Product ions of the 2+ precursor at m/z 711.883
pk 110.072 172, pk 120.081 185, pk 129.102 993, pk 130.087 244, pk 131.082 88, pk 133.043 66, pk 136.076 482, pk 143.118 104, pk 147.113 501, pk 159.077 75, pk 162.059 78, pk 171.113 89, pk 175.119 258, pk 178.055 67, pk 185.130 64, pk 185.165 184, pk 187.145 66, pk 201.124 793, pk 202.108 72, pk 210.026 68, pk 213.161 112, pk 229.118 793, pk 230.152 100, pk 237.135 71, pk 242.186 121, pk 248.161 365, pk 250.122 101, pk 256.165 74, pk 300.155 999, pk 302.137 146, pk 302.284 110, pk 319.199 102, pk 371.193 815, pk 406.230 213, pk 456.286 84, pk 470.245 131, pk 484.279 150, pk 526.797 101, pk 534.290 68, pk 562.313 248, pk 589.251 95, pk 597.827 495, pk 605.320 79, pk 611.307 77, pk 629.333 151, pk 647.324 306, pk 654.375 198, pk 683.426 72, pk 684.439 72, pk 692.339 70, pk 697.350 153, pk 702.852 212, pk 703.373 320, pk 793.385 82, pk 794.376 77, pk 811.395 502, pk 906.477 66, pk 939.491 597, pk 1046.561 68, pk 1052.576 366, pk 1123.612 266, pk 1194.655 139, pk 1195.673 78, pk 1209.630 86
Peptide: DLAALKNYQSATK
Confidence: 99%
Modifications: none
Cleavages seen: 12 of 12
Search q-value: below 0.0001
Organism: Ectocarpus siliculosus
Residues whose order the peaks leave open: none
Labelled peaks:
pk 110.072 172 unassigned, pk 120.081 185 unassigned, pk 129.102 993 y1-H2O, pk 130.087 244 y1-NH3, pk 131.082 88 internal SA-CO, pk 133.043 66 unassigned, pk 136.076 482 imm(Y), pk 143.118 104 unassigned, pk 147.113 501 y1, pk 159.077 75 internal SA, pk 162.059 78 unassigned, pk 171.113 89 unassigned, pk 175.119 258 unassigned, pk 178.055 67 unassigned, pk 185.130 64 internal LA, pk 185.165 184 unassigned, pk 187.145 66 unassigned, pk 201.124 793 a2, pk 202.108 72 unassigned, pk 210.026 68 unassigned, pk 213.161 112 unassigned, pk 229.118 793 b2, pk 230.152 100 y2-H2O, pk 237.135 71 unassigned, pk 242.186 121 internal LK, pk 248.161 365 y2, pk 250.122 101 unassigned, pk 256.165 74 internal LAA, pk 300.155 999 b3, pk 302.137 146 unassigned, pk 302.284 110 unassigned, pk 319.199 102 y3, pk 371.193 815 b4, pk 406.230 213 y4, pk 456.286 84 a5, pk 470.245 131 y8^2, pk 484.279 150 b5, pk 526.797 101 y9^2, pk 534.290 68 y5, pk 562.313 248 y10^2, pk 589.251 95 unassigned, pk 597.827 495 y11^2, pk 605.320 79 unassigned, pk 611.307 77 unassigned, pk 629.333 151 unassigned, pk 647.324 306 unassigned, pk 654.375 198 y12^2, pk 683.426 72 unassigned, pk 684.439 72 unassigned, pk 692.339 70 unassigned, pk 697.350 153 y6, pk 702.852 212 unassigned, pk 703.373 320 parent-NH3^2, pk 793.385 82 y7-H2O, pk 794.376 77 y7-NH3, pk 811.395 502 y7, pk 906.477 66 unassigned, pk 939.491 597 y8, pk 1046.561 68 unassigned, pk 1052.576 366 y9, pk 1123.612 266 y10, pk 1194.655 139 y11, pk 1195.673 78 unassigned, pk 1209.630 86 unassigned

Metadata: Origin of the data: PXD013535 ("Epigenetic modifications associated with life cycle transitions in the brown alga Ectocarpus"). This one is from Ectocarpus siliculosus. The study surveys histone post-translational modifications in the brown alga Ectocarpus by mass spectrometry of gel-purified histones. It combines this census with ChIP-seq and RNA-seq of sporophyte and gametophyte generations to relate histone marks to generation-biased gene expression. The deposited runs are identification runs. Experimental condition: strain: Ec32; material: histones from isolated nuclei; extract: acid-extracted histones, SDS-PAGE gel band, protease digest. For digestion, trypsin was used. Instrument: Q Exactive HF-X; fragmentation: HCD.